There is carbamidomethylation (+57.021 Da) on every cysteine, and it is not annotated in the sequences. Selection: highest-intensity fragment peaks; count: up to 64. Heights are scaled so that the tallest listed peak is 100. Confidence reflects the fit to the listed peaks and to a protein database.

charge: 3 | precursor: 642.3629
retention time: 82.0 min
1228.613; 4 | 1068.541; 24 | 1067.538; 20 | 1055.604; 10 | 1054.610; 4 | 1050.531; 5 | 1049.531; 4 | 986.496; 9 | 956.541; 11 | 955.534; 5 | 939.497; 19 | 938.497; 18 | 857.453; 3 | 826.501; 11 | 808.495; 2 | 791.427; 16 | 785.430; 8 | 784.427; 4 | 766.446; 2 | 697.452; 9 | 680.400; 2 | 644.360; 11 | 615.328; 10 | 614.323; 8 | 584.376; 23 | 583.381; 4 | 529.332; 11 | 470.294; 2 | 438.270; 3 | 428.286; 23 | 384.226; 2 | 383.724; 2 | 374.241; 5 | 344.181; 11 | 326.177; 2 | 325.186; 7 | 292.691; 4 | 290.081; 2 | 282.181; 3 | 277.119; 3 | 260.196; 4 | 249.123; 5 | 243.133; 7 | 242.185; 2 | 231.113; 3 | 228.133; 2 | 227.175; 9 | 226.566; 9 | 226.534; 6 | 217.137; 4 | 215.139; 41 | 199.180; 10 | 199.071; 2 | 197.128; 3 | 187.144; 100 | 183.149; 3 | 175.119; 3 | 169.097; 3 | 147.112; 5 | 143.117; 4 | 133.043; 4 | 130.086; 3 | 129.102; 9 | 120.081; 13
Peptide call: KLVELNCEIELPINLK [0.99]
Calculated mass: 1924.0703 Da
Mass error: -1.8 ppm
Explained intensity: 18%
Bond coverage: 11 of 15
Taxon: Fervidobacterium pennivorans
Residues whose order the peaks leave open: K1-L2, V3-E4, N6-C7, P12-I13
Peaks accounted for:
129.102,y1-H2O
130.086,y1-NH3
133.043,immonium C(cam)
147.112,y1
242.185,b2
260.196,y2
292.691,y5^2
374.241,y3
470.294,b4
583.381,b5
584.376,y5
680.400,b6-NH3
697.452,y6
808.495,y7-H2O
826.501,y7
857.453,b7
986.496,b8
1228.613,b10

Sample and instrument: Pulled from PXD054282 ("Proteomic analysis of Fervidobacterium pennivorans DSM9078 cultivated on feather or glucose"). The sample derives from Fervidobacterium pennivorans DSM 9078. Sample conditions: strain: DSM 9078; genome: CP003260. Peptides were produced with trypsin as the protease. The mass spectrometer was Orbitrap Exploris 480.